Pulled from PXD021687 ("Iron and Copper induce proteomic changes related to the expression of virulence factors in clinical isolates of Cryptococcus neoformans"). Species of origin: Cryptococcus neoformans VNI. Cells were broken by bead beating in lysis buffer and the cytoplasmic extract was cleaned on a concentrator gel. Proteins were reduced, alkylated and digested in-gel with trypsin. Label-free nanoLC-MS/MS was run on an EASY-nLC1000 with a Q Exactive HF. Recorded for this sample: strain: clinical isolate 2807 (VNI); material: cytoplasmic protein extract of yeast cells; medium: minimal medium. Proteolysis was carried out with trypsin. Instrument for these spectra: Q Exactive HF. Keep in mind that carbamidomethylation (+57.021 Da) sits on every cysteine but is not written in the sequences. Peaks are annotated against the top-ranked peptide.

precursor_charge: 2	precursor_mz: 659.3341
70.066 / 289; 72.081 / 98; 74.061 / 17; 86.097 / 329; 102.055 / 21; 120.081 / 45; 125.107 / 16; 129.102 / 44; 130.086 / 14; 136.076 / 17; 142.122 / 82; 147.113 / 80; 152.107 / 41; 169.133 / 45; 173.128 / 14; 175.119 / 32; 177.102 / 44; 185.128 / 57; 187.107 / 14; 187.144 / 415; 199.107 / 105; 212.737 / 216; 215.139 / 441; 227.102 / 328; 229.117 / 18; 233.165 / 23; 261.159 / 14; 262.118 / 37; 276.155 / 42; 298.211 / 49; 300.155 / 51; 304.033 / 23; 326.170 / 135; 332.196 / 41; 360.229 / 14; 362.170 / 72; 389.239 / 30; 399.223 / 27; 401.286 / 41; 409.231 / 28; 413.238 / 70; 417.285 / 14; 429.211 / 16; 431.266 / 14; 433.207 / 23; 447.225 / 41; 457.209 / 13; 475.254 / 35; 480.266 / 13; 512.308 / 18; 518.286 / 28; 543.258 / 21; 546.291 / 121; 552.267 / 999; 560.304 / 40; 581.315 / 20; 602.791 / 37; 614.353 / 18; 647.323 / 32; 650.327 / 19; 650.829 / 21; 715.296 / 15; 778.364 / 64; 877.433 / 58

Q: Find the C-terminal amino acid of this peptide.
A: Lysine, K.

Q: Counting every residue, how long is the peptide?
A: Number of residues: 11.

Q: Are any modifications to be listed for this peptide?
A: Nope.

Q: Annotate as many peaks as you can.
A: y1 at 147.113 | y2 at 276.155 | y3 at 389.239 | y4 at 518.286 | y5 at 647.323 | y6 at 778.364 | y7 at 877.433 | y9(2+) at 552.267 | y10(2+) at 602.791 | b2 at 215.139 | y1-H2O at 129.102 | y1-NH3 at 130.086 | y9-H2O(2+) at 543.258 | a2 at 187.144 | parent-H2O(2+) at 650.327 | internal TP at 199.107 | internal PE at 227.102 | internal EV at 229.117 | internal PEV at 326.170 | internal PEVM at 457.209 | internal PEVMEE at 715.296 | Imm-P at 70.066 | Imm-V at 72.081 | Imm-T at 74.061 | Imm-L/I at 86.097 | Imm-E at 102.055 | parent-H2O(2+) iso1 at 650.829

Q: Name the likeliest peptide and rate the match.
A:
#1 LTPEVMEEIEK 99%

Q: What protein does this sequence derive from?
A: Voltage-gated potassium channel protein beta-2 subunit (CNAG_04209, J9VR76), residues 323 to 333.

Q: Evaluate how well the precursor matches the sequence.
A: +0.2 ppm, based on a calculated m/z of 659.3340.

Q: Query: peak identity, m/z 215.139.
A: m/z 215.139 is labelled b2, which refers to the first 2 residues (LT), charge 1+.

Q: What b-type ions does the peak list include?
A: b2.